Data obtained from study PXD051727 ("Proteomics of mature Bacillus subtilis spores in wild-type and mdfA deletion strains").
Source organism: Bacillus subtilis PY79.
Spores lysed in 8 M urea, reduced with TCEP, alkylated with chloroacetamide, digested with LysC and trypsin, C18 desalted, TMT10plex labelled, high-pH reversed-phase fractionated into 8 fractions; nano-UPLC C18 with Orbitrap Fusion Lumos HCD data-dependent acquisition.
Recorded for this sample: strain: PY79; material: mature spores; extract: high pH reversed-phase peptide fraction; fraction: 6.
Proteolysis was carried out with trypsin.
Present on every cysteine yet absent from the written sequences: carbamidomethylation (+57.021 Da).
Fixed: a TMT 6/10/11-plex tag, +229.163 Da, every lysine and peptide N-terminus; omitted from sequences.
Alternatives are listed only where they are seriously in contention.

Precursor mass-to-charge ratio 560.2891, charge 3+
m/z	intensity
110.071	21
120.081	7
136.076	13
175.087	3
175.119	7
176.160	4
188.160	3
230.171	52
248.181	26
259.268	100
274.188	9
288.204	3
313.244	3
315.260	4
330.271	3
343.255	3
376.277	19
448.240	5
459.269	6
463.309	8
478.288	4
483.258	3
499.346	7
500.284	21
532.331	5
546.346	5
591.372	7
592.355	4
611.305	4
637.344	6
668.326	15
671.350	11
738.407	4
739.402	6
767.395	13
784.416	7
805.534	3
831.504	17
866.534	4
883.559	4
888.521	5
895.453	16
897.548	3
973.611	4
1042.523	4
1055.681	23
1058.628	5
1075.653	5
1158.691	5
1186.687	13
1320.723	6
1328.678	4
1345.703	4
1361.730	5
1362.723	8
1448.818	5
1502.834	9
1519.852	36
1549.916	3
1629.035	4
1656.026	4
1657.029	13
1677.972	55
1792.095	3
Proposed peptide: W(diox)YGVQFHPEVR
ID confidence: 90%
Chemical formula: C76[13C]4H112N19[15N]O20; Theoretical neutral mass: 1677.8466 Da; Matched intensity: 30%; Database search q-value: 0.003
Marked peaks:
110.071	21	imm(H)
120.081	7	imm(F)
136.076	13	imm(Y)
175.087	3	?
175.119	7	y1
176.160	4	?
188.160	3	?
230.171	52	intact tag
248.181	26	?
259.268	100	?
274.188	9	y2
288.204	3	?
313.244	3	?
315.260	4	?
330.271	3	?
343.255	3	?
376.277	19	?
448.240	5	b1
459.269	6	?
463.309	8	?
478.288	4	?
483.258	3	y4-NH3
499.346	7	?
500.284	21	y4
532.331	5	?
546.346	5	?
591.372	7	?
592.355	4	?
611.305	4	b2
637.344	6	y5
668.326	15	b3
671.350	11	?
738.407	4	?
739.402	6	a4
767.395	13	b4
784.416	7	y6
805.534	3	?
831.504	17	?
866.534	4	?
883.559	4	?
888.521	5	?
895.453	16	b5
897.548	3	?
973.611	4	?
1042.523	4	b6
1055.681	23	?
1058.628	5	?
1075.653	5	?
1158.691	5	?
1186.687	13	?
1320.723	6	?
1328.678	4	?
1345.703	4	?
1361.730	5	?
1362.723	8	?
1448.818	5	?
1502.834	9	?
1519.852	36	?
1549.916	3	?
1629.035	4	?
1656.026	4	?
1657.029	13	?
1677.972	55	?
1792.095	3	?